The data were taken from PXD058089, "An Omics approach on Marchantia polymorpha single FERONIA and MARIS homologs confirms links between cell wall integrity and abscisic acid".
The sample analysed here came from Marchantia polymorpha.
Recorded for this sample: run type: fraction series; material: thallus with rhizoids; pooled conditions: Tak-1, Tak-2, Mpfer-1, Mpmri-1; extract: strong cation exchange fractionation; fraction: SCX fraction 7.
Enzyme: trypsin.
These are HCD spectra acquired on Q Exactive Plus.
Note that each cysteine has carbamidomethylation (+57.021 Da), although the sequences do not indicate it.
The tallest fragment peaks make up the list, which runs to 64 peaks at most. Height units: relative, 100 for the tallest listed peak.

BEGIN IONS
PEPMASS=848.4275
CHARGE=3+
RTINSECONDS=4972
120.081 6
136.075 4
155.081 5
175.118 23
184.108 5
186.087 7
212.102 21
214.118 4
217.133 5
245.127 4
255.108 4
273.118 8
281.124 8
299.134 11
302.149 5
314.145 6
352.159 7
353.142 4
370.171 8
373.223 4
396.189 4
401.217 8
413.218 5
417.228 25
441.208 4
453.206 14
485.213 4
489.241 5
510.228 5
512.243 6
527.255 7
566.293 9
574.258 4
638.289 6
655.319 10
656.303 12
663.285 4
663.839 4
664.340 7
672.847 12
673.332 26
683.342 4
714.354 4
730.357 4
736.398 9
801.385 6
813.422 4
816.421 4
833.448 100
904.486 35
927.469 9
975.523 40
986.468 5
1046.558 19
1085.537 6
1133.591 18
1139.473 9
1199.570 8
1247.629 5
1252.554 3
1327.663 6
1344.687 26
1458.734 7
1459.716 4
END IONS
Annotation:
175.118,y1 +R
453.206,y3 +YD
566.293,y4 +I
736.398,y6 +GL
833.448,y7 +P
417.228,y7++
904.486,y8 +A
975.523,y9 +A
1046.558,y10 +A
1133.591,y11 +S
1247.629,y12 +N
1344.687,y13 +P
672.847,y13++
1458.734,y14 +N
273.118,b3 +ASN
370.171,b4 +P
574.258,b6 +FG
673.332,b7 +V
730.357,b8 +G
801.385,b9 +A
986.468,b11 +GQ
1085.537,b12 +V
1199.570,b13 +N
816.421,y7-NH3
1327.663,y13-NH3
663.839,y13-H2O++
664.340,y13-NH3++
927.469,y19-NH3++
255.108,b3-H2O
352.159,b4-H2O
353.142,b4-NH3
655.319,b7-H2O
656.303,b7-NH3
245.127,a3
155.081,internal-PG
184.108,internal-NP-CO
186.087,internal-GQ
212.102,internal-NP
214.118,internal-VN
281.124,internal-SNP-H2O
299.134,internal-SNP
302.149,internal-PFG
314.145,internal-GAGQ
401.217,internal-PFGV
441.208,internal-PNSAA
512.243,internal-PNSAAA
120.081,Imm-F
136.075,Imm-Y
Top candidate: ASNPFGVGAGQVNPNSAAAPGLIYDR
Confidence: firm
Elemental formula: C111H171N33O36; Theoretical neutral mass: 2542.2564 Da; Precursor mass error: +1.7 ppm; Matched intensity: 88%; Taxon: Marchantia polymorpha